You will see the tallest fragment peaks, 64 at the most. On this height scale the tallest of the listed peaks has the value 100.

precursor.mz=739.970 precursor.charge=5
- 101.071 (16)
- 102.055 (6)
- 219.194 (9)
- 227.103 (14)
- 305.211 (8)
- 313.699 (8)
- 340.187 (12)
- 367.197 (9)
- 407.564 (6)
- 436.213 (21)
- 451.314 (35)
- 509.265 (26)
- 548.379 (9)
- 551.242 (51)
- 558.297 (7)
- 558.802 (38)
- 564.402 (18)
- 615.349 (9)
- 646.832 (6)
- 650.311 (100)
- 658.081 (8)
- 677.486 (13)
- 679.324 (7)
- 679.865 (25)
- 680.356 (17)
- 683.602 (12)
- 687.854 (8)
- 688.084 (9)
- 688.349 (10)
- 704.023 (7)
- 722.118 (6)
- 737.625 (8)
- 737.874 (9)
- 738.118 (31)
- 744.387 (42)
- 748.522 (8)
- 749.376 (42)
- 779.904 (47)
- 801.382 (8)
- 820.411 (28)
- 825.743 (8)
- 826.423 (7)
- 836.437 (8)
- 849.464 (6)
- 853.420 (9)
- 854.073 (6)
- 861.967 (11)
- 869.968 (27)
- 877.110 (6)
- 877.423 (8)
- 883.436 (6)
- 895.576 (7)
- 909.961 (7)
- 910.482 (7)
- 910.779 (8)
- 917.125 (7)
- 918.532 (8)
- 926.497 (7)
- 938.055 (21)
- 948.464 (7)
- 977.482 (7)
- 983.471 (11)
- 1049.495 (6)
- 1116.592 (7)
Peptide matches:
* [+304.2054]-AIHDEFVIEEALM[+15.9949]TTVHAM[+15.9949]TATQAVVDSSSR (near certain)
PTMs: an iTRAQ 8-plex tag on the N-terminus, oxidation on M13 and oxidation on M19 | Calculated mass: 3694.8125 Da | Explained intensity: 52% | Backbone bonds with an ion: 16 of 30 | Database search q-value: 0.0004 | Protein match: Glyceraldehyde-3-phosphate dehydrogenase (GapC1, Q9M7R4) | Residues whose order the peaks leave open: A1-H3, D4-F6, T14-M19, T20-T22, S28-R31
Fragment assignments: 650.311 = y_6, 551.242 = y_5, 779.904 = b_11^2+, 749.376 = y_7, 744.387 = b_10^2+, 558.802 = b_7^2+, 820.411 = y_8, 509.265 = b_6^2+, 679.865 = b_9^2+, 436.213 = y_4, 101.071 = Q immonium, 615.349 = b_8^2+, 305.211 = cleaved tag, 825.743 = b_19^3+, 836.437 = b_12^2+, 313.699 = b_3^2+, 948.464 = y_9, 909.961 = b_13^2+, 1116.592 = b_7, 102.055 = E immonium

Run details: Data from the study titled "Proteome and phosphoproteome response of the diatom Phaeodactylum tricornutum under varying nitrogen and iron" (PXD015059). The sample analysed here came from Phaeodactylum tricornutum. The diatom Phaeodactylum tricornutum was grown under varying iron levels over a diel cycle, or under short-term nitrogen changes with different nitrogen sources. The proteome and phosphoproteome were profiled with iTRAQ labelling to find phosphorylation changes tied to nutrient status. enzyme=trypsin. Data were collected on LTQ Orbitrap Velos.